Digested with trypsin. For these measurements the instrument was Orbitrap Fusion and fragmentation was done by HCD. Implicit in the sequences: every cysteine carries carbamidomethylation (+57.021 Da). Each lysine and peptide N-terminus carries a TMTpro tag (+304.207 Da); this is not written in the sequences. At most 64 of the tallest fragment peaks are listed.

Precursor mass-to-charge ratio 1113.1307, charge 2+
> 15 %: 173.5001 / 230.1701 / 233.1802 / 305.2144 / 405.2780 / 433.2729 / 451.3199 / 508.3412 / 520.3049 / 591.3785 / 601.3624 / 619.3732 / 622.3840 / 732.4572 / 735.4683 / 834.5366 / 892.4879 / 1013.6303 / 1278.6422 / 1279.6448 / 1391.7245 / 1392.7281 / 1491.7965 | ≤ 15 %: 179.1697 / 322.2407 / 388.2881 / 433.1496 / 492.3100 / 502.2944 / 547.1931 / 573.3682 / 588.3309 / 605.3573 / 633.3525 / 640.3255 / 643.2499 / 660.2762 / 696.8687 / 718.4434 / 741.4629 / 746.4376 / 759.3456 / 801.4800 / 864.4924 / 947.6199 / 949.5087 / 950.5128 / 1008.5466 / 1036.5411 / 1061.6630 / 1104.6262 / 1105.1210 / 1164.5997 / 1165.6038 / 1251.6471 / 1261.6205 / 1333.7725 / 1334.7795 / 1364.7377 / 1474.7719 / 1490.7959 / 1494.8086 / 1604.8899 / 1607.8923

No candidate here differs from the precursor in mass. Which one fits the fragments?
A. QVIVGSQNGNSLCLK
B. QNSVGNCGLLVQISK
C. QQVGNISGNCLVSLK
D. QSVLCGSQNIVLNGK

QSVLCGSQNIVLNGK, candidate D. The matched b and y ions number 2 for A, 2 for B, 2 for C and 19 for D.

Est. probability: 0.99
Matched peaks:
- intact tag, 305.2144
- a1, 405.2780
- internal CGSQ, 433.1496
- b1, 433.2729
- y1, 451.3199
- a2, 492.3100
- b2-H2O, 502.2944
- y2, 508.3412
- b2, 520.3049
- a3, 591.3785
- b3-H2O, 601.3624
- y3-NH3, 605.3573
- b3, 619.3732
- y3, 622.3840
- y4-NH3, 718.4434
- b4, 732.4572
- y4, 735.4683
- y5, 834.5366
- a5, 864.4924
- b5, 892.4879
- y6, 947.6199
- b6, 949.5087
- b6 M+1, 950.5128
- a7, 1008.5466
- b7, 1036.5411
- y7, 1061.6630
- prec-NH3^2, 1104.6262
- prec-NH3^2 M+1, 1105.1210
- b8, 1164.5997
- b8 M+1, 1165.6038
- b9-NH3, 1261.6205
- b9, 1278.6422
- b9 M+1, 1279.6448
- y10, 1333.7725
- y10 M+1, 1334.7795
- b10, 1391.7245
- b11, 1490.7959